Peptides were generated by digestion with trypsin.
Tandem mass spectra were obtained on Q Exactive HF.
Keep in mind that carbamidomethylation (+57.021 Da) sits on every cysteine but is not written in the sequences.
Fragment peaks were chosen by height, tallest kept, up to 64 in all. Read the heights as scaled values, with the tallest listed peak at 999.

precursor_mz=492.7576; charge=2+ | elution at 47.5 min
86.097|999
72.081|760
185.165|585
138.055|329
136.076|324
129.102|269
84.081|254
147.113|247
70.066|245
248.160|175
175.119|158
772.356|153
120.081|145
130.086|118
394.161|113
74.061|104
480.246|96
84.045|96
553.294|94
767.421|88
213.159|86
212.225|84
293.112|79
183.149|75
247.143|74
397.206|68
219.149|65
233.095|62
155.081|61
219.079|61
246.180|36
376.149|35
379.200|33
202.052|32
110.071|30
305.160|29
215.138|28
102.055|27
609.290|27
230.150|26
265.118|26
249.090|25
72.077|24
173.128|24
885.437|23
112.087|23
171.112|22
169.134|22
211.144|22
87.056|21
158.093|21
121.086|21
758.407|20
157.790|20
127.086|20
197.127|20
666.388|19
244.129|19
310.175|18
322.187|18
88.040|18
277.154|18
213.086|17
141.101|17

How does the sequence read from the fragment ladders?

The precursor m/z of 492.7576 at charge 2+ translates to a neutral mass of 983.501 Da.

Starting from water plus a proton (19.018), the y series reads from the C-terminus:
y1 147.113: +128.095 = K
y2 248.160: +101.047 = T
y3 379.200: +131.040 = M
y4 480.246: +101.046 = T
y5 609.290: +129.044 = E
y6 772.356: +163.066 = Y
y7 885.437: +113.081 = L/I
Intact peptide (MH+) less the final y ion: 99.07 = V

The matching sequence is VLYETMTK, which has a calculated mass of 983.500 Da. The ladders do not distinguish L from I.

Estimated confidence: 99%
Annotation: y1+ = 147.11, y2+ = 248.16, y3+ = 379.20, y4+ = 480.25, y5+ = 609.29, y6+ = 772.36, y7+ = 885.44, b2+ = 213.16, y1-H2O+ = 129.10, y1-NH3+ = 130.09, y2-H2O+ = 230.15, a2+ = 185.17, int TM = 233.10, int YE-CO = 265.12, int LY = 277.15, int YE = 293.11, int YET-H2O = 376.15, int YET = 394.16, imm(V) = 72.08, imm(T) = 74.06, imm(E-H2O) = 84.05, imm(K-NH3) = 84.08, imm(L/I) = 86.10, imm(E) = 102.06, imm(Y) = 136.08